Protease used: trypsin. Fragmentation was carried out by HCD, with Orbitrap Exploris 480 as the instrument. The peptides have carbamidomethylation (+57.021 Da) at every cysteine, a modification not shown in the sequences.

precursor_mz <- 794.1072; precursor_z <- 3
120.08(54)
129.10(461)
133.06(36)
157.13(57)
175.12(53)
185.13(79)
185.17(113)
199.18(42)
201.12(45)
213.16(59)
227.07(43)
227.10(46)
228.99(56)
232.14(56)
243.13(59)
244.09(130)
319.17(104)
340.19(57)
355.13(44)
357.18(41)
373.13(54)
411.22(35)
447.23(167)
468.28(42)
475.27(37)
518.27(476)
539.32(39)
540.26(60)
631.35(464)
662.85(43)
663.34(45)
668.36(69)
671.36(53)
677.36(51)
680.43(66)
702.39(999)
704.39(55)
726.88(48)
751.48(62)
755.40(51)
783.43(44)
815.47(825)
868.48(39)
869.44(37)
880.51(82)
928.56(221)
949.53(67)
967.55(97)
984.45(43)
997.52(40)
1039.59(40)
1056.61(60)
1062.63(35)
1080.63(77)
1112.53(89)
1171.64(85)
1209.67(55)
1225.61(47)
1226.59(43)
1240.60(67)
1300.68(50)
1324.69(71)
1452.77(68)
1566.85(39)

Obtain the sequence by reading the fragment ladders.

Neutral precursor mass: 2379.300 Da, from m/z 794.1072 at charge 3+.

y series read C-terminus first; origin at water plus a proton (19.018):
y1 175.12: +156.10 = R
y2 232.14: +57.02 = G
y3 319.17: +87.03 = S
y4 447.23: +128.06 = Q
y5 518.27: +71.04 = A
y6 631.35: +113.08 = L/I
y7 702.39: +71.04 = A
y8 815.47: +113.08 = L/I
y9 928.56: +113.09 = L/I
y10 1056.61: +128.05 = Q
y11 1171.64: +115.03 = D
y12 1300.68: +129.04 = E
End of the y ladder to MH+: 1079.63 = a stretch of undetermined residues

The b-ion series, read from the N-terminus, with a start of 1.007 (one proton):
b2 213.16: +212.15 = a gap that fits L/I + V (order open)
b 680.43: +467.27 = a stretch of undetermined residues
b 751.48: +71.05 = A
b 880.51: +129.03 = E
b 967.55: +87.04 = S
b 1080.63: +113.08 = L/I
b 1209.67: +129.04 = E
b 1324.69: +115.02 = D

The steps fix {212.15}{467.27}AESLEDQLLALAQSGR, where a mass stands for residues that they leave open. Mass does not tell L from I, so L stands for either.

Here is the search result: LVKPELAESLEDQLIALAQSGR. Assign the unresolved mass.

LV weighs 212.152, for the gap of 212.15.
KPEL weighs 467.274, for the gap of 467.27.
Calculated mass 2379.301 Da; observed 2379.300 Da.

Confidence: 0.99
Fragment assignments: [(175.12, "y1"), (232.14, "y2"), (319.17, "y3"), (447.23, "y4"), (518.27, "y5"), (631.35, "y6"), (702.39, "y7"), (815.47, "y8"), (928.56, "y9"), (1056.61, "y10"), (1171.64, "y11"), (1300.68, "y12"), (213.16, "b2"), (680.43, "b6"), (751.48, "b7"), (880.51, "b8"), (967.55, "b9"), (1080.63, "b10"), (1209.67, "b11"), (1324.69, "b12"), (662.85, "b12²⁺"), (1452.77, "b13"), (726.88, "b13²⁺"), (783.43, "b14²⁺"), (1039.59, "y10-NH3"), (949.53, "b9-H2O"), (475.27, "b9-H2O²⁺"), (1062.63, "b10-H2O"), (185.17, "a2"), (157.13, "internal LA-CO"), (185.13, "internal LA"), (201.12, "internal SL"), (243.13, "internal EL"), (244.09, "internal DQ"), (340.19, "internal PEL"), (355.13, "internal EDQ-H2O"), (357.18, "internal DQL"), (373.13, "internal EDQ"), (411.22, "internal PELA"), (468.28, "internal KPEL")]